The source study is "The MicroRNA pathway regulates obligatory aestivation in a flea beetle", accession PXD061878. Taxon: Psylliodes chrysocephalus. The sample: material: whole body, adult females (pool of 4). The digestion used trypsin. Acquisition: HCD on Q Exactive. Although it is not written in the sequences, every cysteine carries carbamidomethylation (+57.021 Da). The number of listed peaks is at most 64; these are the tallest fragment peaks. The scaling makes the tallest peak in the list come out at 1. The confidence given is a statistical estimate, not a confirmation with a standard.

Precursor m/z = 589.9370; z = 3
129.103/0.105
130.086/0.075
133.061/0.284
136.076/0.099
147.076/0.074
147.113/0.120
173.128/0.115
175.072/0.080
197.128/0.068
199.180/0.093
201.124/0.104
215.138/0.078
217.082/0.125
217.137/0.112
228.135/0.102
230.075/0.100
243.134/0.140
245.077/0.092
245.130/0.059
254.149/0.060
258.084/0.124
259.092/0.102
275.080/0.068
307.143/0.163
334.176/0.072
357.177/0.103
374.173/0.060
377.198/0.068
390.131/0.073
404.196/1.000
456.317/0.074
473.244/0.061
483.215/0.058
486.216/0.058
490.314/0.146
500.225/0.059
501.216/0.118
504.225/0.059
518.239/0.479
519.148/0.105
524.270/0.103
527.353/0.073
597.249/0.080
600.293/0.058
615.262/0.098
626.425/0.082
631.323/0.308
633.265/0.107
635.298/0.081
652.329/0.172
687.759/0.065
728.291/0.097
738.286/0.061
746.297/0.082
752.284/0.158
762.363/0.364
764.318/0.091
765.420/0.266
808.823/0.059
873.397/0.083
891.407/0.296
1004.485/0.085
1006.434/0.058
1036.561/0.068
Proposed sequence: SSTVEEMLEMLNPCK
Confidence in the match: 99%
Lower-ranked matches: none in contention
PTMs: only the fixed ones
Chemical formula: C72H122N18O27S3
Monoisotopic mass: 1766.7889 Da
Precursor mass error: +0.2 ppm
Intensity explained: 62%
Organism: Psylliodes chrysocephalus
Ions assigned: 129.10 = y1-H2O, 130.09 = y1-NH3, 147.08 = a2, 147.11 = y1, 173.13 = int. TV-CO, 175.07 = b2, 201.12 = int. TV, 215.14 = int. LE-CO, 217.14 = int. ML-CO, 228.14 = int. LN, 243.13 = int. LE, 245.13 = int. ML, 259.09 = int. EE, 307.14 = y2, 357.18 = b4-H2O, 374.17 = int. EML, 390.13 = int. EEM, 404.20 = y3, 486.22 = b5-H2O, 500.23 = y4-H2O, 501.22 = y4-NH3, 504.23 = b5, 518.24 = y4, 615.26 = b6-H2O, 631.32 = y5, 633.27 = b6, 746.30 = b7-H2O, 762.36 = y6, 764.32 = b7, 873.40 = y7-H2O, 891.41 = y7, 1004.49 = y8, 1006.43 = b9